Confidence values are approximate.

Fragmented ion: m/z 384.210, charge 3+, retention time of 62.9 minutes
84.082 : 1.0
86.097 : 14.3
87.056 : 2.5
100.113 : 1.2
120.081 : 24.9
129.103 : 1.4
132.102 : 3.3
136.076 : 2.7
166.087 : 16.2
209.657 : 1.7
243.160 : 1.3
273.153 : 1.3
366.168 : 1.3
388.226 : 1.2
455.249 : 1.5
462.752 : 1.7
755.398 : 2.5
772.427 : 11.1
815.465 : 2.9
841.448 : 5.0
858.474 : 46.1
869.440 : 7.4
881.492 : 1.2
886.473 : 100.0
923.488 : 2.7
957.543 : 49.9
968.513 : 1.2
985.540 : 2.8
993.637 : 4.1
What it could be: {"TRMRINNVF": 0.98}
Mods: none; Formula: C49H83N17O13S; Bonds covered: 4 of 8; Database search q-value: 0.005; Organism: Homo sapiens; Precursor neutral mass: 1149.608 Da; Residues the ladder does not order: T1-R4, I5-N6
Fragment matches: 166.09 [y1] | 273.15 [b4++] | 772.43 [b6] | 886.47 [b7] | 985.54 [b8] | 755.40 [b6-NH3] | 869.44 [b7-NH3] | 968.51 [b8-NH3] | 858.47 [a7] | 957.54 [a8] | 86.10 [imm(L/I)] | 87.06 [imm(N)] | 120.08 [imm(F)]

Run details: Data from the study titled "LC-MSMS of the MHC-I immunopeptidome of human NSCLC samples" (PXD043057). The sample was sourced from Homo sapiens. Sample details: material: lung tumor tissue; clinical group: non-small cell lung carcinoma; extract: MHC class I immunoprecipitation (W6/32), eluted peptides. Peptides analyzed as is, no protease digest. The experiment used orbitrap as its mass spectrometer.